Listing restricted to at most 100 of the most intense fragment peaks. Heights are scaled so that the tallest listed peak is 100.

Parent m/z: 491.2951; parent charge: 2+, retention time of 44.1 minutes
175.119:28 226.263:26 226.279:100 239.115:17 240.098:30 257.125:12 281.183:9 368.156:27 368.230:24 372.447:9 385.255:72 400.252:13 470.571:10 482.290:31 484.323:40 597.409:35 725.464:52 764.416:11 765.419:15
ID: QQQIVPIR [firm]
PTMs: none; Monoisotopic mass: 980.5767 Da; Mass error: -1.1 ppm; Cleavages seen: 5 of 7; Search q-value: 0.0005; Protein: Methionine aminopeptidase (CHLRE_06g279750v5, A8J1Z0); Precursor neutral mass: 980.576 Da; Stretches of unproven order: P6-I7
Identified fragments: 175.119 is y1; 239.115 is b2-H2O; 240.098 is b2-NH3; 257.125 is b2; 368.156 is b3-NH3; 368.230 is y3-NH3; 385.255 is y3; 482.290 is p-H2O²⁺; 484.323 is y4; 597.409 is y5; 725.464 is y6

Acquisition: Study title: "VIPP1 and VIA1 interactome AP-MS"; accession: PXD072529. Species listed for the study: Synechocystis sp. PCC 6803 and Chlamydomonas reinhardtii. Conditions of this sample: extract: co-immunoprecipitation eluate, in-gel trypsin digest. Proteins were proteolysed with trypsin. These are HCD spectra.